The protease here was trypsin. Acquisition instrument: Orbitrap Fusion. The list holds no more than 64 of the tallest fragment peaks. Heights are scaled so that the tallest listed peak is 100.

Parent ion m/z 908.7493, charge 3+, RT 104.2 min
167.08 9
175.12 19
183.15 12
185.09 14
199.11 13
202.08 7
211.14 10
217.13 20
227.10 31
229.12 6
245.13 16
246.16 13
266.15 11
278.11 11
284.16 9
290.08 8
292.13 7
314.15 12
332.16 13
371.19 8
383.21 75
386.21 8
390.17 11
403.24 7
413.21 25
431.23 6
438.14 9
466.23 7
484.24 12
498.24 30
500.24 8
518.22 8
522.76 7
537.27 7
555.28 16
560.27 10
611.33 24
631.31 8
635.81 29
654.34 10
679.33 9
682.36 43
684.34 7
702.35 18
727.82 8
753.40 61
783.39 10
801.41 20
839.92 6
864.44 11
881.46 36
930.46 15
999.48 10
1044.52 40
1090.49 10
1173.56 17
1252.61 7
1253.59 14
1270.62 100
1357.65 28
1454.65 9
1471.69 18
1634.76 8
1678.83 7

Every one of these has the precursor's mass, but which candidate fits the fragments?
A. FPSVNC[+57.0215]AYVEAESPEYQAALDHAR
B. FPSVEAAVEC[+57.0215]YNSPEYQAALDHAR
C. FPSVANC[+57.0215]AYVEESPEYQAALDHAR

The answer is FPSVEAAVEC[+57.0215]YNSPEYQAALDHAR, option B.

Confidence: fairly confident, 95%
Fragment assignments: 167.08 [internal PS-H2O], 175.12 [y1], 185.09 [internal PS], 199.11 [internal PE-CO], 202.08 [internal NS], 217.13 [a2], 227.10 [internal PE], 229.12 [internal VE], 245.13 [b2], 246.16 [y2], 266.15 [internal PSV-H2O], 278.11 [internal YN], 284.16 [internal PSV], 290.08 [internal EC[+57.0215]], 292.13 [internal YQ], 314.15 [b3-H2O], 332.16 [b3], 371.19 [internal VEAA], 383.21 [y3], 390.17 [internal PEY], 403.24 [a4], 431.23 [b4], 438.14 [internal C[+57.0215]YN], 484.24 [internal PSVEA], 498.24 [y4], 522.76 [y9^2+], 555.28 [internal PSVEAA], 560.27 [b5], 611.33 [y5], 631.31 [b6], 635.81 [y11^2+], 679.33 [y12^2+], 682.36 [y6], 684.34 [b7-H2O], 702.35 [b7], 753.40 [y7], 801.41 [b8], 864.44 [y8-NH3], 881.46 [y8], 930.46 [b9], 1044.52 [y9], 1090.49 [b10], 1173.56 [y10], 1252.61 [y11-H2O], 1253.59 [y11-NH3], 1270.62 [y11], 1357.65 [y12], 1471.69 [y13], 1634.76 [y14]